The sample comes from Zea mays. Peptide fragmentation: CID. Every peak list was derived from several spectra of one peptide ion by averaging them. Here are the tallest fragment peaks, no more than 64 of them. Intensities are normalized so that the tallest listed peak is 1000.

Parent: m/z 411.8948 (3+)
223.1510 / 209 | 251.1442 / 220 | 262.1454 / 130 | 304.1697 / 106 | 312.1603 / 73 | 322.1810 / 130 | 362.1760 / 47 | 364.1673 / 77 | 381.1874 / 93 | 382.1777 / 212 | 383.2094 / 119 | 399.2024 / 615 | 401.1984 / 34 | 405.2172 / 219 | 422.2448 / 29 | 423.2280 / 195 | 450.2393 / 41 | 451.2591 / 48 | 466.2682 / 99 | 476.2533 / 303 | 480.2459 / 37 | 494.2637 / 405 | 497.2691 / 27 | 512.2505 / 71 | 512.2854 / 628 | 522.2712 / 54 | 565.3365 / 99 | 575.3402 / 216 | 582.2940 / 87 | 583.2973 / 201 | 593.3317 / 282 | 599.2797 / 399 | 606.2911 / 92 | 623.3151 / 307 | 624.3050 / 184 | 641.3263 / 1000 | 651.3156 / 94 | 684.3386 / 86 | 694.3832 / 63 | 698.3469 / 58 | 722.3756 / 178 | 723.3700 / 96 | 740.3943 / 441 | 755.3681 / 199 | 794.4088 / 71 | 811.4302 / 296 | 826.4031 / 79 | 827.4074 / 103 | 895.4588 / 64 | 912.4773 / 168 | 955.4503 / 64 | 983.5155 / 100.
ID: HIATAVEIHSR
Match confidence: firm, 99%
Theoretical neutral mass: 1232.6626 Da
Fragment ions:
m/z 262.1454: y2
m/z 399.2024: y3
m/z 512.2854: y4
m/z 641.3263: y5
m/z 740.3943: y6
m/z 811.4302: y7
m/z 912.4773: y8
m/z 983.5155: y9
m/z 251.1442: b2
m/z 322.1810: b3
m/z 423.2280: b4
m/z 494.2637: b5
m/z 593.3317: b6
m/z 722.3756: b7
m/z 381.1874: y3-H2O
m/z 382.1777: y3-NH3
m/z 623.3151: y5-H2O
m/z 624.3050: y5-NH3
m/z 312.1603: y5-H2O^2
m/z 723.3700: y6-NH3
m/z 794.4088: y7-NH3
m/z 895.4588: y8-NH3
m/z 304.1697: b3-H2O
m/z 405.2172: b4-H2O
m/z 476.2533: b5-H2O
m/z 223.1510: a2
m/z 466.2682: a5
m/z 565.3365: a6
m/z 694.3832: a7
m/z 401.1984: TAVE internal